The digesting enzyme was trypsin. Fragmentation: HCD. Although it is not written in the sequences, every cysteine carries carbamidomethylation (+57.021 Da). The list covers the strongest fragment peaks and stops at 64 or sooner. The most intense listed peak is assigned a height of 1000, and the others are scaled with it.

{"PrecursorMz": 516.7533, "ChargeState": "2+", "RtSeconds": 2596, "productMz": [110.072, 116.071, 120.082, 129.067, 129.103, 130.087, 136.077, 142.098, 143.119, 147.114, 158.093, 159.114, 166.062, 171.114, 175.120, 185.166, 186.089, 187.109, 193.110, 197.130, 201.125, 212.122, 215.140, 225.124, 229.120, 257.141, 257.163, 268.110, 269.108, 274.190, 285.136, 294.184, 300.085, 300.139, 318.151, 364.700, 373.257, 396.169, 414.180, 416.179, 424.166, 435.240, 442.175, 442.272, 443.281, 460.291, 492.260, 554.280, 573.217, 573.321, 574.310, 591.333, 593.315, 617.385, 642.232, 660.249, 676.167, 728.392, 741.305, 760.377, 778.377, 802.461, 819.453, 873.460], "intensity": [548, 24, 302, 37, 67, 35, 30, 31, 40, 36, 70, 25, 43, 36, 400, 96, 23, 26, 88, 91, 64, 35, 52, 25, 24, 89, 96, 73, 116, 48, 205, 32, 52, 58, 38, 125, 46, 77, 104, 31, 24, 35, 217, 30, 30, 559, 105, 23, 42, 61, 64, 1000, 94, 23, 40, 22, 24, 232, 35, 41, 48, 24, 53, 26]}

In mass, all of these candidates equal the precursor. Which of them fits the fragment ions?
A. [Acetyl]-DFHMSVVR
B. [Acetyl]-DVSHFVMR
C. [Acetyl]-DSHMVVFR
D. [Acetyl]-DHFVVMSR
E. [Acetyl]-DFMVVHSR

A. b and y ions with a match: 10 for A, 1 for B, 1 for C, 4 for D and 3 for E.

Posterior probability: 99%
Marked peaks: {"immonium H": 110.07, "immonium F": 120.08, "y1-NH3": 158.09, "internal SV-CO": 159.11, "y1": 175.12, "internal SV": 187.11, "internal FH-CO": 257.14, "y2-NH3": 257.16, "internal HM": 269.11, "y2": 274.19, "internal FH": 285.14, "internal MSV-H2O": 300.14, "internal MSV": 318.15, "y6^2": 364.70, "y3": 373.26, "a3": 414.18, "internal FHM": 416.18, "b3-H2O": 424.17, "b3": 442.18, "y4": 460.29, "b4": 573.22, "y5-H2O": 573.32, "y5-NH3": 574.31, "y5": 591.33, "b5": 660.25, "y6": 728.39, "b6-H2O": 741.31}